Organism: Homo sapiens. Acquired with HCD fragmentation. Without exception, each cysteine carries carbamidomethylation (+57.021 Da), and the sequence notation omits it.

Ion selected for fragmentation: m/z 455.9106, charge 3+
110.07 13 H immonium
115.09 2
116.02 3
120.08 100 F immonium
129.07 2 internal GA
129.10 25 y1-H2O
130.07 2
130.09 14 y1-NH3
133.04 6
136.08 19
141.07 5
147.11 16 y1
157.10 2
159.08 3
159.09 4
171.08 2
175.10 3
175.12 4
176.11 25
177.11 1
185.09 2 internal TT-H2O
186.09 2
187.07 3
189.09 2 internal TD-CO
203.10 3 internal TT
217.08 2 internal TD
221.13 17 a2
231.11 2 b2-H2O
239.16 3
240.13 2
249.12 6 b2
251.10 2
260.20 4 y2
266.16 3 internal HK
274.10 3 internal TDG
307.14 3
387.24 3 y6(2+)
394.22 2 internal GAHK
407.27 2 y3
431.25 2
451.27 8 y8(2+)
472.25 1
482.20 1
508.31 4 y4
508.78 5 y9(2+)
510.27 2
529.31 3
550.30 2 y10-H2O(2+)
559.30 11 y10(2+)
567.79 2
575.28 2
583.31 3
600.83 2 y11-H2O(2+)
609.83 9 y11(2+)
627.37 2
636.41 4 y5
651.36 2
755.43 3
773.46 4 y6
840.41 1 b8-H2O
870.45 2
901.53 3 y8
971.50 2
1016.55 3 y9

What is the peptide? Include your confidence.
FTTDGAHKTFLK
Match probability: 99%